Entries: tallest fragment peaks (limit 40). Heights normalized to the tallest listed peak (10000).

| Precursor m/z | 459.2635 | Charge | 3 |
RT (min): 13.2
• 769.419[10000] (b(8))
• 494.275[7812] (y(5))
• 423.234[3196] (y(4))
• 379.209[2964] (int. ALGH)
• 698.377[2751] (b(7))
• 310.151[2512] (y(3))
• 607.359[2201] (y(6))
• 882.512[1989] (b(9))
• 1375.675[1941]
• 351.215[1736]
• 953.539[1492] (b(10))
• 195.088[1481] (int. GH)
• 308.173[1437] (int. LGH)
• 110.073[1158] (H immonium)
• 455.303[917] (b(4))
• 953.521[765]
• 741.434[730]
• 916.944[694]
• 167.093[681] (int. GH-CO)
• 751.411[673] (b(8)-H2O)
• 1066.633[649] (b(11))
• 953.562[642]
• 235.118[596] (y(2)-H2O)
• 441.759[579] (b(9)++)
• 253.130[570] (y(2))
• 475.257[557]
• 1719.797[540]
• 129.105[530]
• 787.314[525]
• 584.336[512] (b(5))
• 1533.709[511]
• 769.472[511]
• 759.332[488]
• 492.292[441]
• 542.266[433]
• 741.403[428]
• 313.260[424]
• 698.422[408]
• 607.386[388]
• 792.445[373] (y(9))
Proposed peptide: KVNIEGGAIALGHP
Certainty: 99%
Alternative assignments: -
Molecular formula: C61H102N18O18
Theoretical neutral mass: 1374.7619 Da
Mass error: +4.9 ppm
Explained intensity: 78%
Bond coverage: 8 of 13
Protein's organism: Homo sapiens

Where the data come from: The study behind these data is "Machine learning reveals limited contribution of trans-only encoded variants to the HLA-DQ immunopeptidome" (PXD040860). Source species: Homo sapiens. These peptides were analyzed without prior protease digestion. The peptides were measured on TripleTOF 5600.